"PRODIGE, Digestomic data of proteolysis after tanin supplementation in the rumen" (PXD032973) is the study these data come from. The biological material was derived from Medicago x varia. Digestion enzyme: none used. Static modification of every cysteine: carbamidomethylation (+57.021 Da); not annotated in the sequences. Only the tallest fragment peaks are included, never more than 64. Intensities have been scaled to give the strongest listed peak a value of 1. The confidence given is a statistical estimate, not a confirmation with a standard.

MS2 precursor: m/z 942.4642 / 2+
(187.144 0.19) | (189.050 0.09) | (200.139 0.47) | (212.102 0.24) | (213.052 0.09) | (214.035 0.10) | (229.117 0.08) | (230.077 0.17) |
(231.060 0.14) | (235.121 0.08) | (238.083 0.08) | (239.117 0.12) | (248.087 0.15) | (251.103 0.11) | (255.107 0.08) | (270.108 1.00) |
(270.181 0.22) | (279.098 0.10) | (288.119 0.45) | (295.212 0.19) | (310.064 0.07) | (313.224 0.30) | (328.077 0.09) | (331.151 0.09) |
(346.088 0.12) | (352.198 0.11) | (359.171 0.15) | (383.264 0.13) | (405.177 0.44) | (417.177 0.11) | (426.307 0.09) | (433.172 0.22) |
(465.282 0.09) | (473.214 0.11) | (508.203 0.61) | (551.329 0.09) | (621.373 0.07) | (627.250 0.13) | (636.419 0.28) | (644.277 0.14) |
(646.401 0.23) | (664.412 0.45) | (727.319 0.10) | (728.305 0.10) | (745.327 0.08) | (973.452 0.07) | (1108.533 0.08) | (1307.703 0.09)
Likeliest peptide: AKIITHPNFNGNTLDND
Probability: 0.90
Runners-up: none in contention
Mods: none; Mass error: -1.9 ppm; Matched intensity: 36%; Bond coverage: 5 of 16; Protein match: Trypsin (P00761); Precursor neutral mass: 1882.914 Da; Order not shown by the fragments: A1-K2, T5-H6, P7-D15, N16-D17
Peak assignments: {"y2": 248.087, "b2": 200.139, "b3": 313.224, "b4": 426.307, "b6": 664.412, "y2-18": 230.077, "y2-17": 231.060, "y3-17": 346.088, "b3-18": 295.212, "b6-18": 646.401, "a6": 636.419, "int. ITH": 352.198, "int. PNF": 359.171, "int. IITH": 465.282, "int. PNFN": 473.214, "int. PNFNGN": 644.277}